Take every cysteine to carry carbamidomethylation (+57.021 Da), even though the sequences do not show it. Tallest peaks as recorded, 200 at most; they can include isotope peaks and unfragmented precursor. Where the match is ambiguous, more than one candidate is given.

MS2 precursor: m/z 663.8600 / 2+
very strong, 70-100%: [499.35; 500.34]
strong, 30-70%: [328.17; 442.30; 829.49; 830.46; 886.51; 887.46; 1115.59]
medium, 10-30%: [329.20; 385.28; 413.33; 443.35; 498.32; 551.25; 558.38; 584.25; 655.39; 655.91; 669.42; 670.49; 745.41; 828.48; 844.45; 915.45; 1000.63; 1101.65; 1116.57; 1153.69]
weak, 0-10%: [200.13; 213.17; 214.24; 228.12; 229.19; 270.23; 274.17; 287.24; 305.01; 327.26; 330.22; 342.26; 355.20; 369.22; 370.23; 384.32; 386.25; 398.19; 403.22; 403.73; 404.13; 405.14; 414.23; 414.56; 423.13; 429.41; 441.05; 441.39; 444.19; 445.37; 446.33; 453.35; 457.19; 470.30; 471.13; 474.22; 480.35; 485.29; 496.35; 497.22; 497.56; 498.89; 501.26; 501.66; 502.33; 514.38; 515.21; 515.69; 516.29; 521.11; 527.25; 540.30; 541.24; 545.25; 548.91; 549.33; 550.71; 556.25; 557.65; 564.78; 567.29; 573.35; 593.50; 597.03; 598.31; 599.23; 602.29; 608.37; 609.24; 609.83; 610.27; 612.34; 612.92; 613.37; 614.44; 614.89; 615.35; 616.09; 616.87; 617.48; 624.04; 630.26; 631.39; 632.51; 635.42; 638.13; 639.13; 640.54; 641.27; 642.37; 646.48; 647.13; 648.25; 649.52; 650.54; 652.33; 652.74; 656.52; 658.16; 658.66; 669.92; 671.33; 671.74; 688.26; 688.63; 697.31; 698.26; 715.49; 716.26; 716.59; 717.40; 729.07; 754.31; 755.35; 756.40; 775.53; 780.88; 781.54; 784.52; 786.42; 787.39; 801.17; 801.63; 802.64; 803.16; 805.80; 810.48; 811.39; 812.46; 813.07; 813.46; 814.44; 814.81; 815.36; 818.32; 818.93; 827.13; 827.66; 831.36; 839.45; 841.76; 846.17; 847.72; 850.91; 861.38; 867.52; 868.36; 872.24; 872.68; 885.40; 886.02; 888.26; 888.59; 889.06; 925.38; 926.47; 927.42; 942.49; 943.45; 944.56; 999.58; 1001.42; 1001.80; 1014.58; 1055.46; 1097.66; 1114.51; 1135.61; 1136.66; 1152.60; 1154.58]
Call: VLDLGCGIGGPLR, 0.99
Share of listed intensity explained: 36%
Bond coverage: 10 of 12
Protein: Methyltransferase type 11 domain-containing protein (AB1Y20_001905, A0AB34J6E6)
Protein positions: 298-310
Neutral mass: 1325.705 Da
Order not fixed by the main ion series: V1-L2, P11-L12
Peak annotations: [(213.17, "b2"), (328.17, "b3"), (385.28, "y3"), (386.25, "y3 M+1"), (413.33, "a4"), (441.39, "b4"), (442.30, "y4"), (470.30, "a5"), (498.32, "b5"), (499.35, "y5"), (612.34, "y6"), (669.42, "y7"), (697.31, "b7-H2O"), (698.26, "b7-H2O M+1"), (715.49, "b7"), (810.48, "b8-H2O"), (828.48, "b8"), (829.49, "y8"), (830.46, "y8 M+1"), (867.52, "b9-H2O"), (885.40, "b9"), (886.51, "y9"), (942.49, "b10"), (999.58, "y10"), (1114.51, "y11"), (1152.60, "b12")]

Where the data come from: Sample organism: Prymnesium parvum. Sample conditions: strain: 12B1; material: lyophilized cell pellet; extract: tryptic peptides (urea/SDS lysate). Digest: trypsin. The instrument in this experiment was Orbitrap Fusion; ions were fragmented by CID. The fragment scans are low resolution (about ±0.5 m/z).